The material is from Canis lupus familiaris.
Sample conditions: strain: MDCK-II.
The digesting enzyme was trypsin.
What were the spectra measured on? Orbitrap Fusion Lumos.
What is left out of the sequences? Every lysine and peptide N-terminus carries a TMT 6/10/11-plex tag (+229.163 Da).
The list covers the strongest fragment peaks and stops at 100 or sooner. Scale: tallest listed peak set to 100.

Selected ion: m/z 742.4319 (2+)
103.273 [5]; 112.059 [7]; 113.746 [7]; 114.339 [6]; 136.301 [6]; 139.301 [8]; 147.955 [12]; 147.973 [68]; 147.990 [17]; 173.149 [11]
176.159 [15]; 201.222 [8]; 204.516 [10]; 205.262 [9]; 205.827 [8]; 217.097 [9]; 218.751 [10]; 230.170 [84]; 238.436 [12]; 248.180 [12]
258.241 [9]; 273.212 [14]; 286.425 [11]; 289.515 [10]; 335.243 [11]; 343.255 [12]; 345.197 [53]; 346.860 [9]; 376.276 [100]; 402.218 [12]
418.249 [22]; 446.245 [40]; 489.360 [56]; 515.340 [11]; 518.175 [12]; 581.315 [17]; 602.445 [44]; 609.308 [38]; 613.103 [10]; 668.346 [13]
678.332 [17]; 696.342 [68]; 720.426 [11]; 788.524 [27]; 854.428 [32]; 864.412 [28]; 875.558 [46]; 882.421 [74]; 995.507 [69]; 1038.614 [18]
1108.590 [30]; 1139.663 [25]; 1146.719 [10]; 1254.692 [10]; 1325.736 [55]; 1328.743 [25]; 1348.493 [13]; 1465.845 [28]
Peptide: DTYSWLLK, probability 0.99
Mods: only the fixed ones
Calculated monoisotopic mass: 1482.8488 Da
Mass error: +0.3 ppm
Cleavages seen: 7 of 7
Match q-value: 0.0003
Neutral mass: 1482.849 Da
Order not shown by the fragments: none
What each peak is: 376.276 is y1; 230.170 is intact tag; 882.421 is b5; 995.507 is b6; 696.342 is b4; 489.360 is y2; 345.197 is b1; 875.558 is y5; 602.445 is y3; 446.245 is b2; 609.308 is b3; 854.428 is a5; 1108.590 is b7; 864.412 is b5-H2O; 788.524 is y4; 1139.663 is y7; 418.249 is a2; 1038.614 is y6; 581.315 is a3; 678.332 is b4-H2O; 668.346 is a4